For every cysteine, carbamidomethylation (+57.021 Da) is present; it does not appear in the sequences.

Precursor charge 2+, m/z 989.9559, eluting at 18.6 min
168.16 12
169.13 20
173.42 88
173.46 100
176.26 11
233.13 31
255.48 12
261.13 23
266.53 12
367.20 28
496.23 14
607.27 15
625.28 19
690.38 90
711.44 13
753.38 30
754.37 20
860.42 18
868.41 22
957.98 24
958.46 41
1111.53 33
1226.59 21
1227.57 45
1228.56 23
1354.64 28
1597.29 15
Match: M(+15.99)INSYKDSGVDKEEGYK - 90%
PTMs: oxidation on M1 | Elemental formula: C84H131N21O32S | Monoisotopic mass: 1977.8990 Da | Explained intensity: 24% | Cleavages seen: 5 of 16 | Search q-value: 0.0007 | Protein: Phosphoribosylformylglycinamidine cyclo-ligase (purM, Q8REV3) | Residues: 1-17 | Species: Fusobacterium nucleatum | Measured neutral mass: 1977.897 Da | Residues whose order the peaks leave open: M1-I2, N3-V10, G15-K17
Interpreted peaks:
ion	m/z
a2	233.13
b2	261.13
y3	367.20
y5-H2O	607.27
y5	625.28
y6	753.38
y7	868.41
b12	1354.64

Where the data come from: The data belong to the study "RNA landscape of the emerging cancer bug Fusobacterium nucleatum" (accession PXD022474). Sample species: Fusobacterium nucleatum subsp. nucleatum ATCC 23726. Recorded for this sample: strain: ATCC 23726. The enzyme used for digestion was trypsin. The instrument was Orbitrap Fusion, and the fragmentation method was HCD.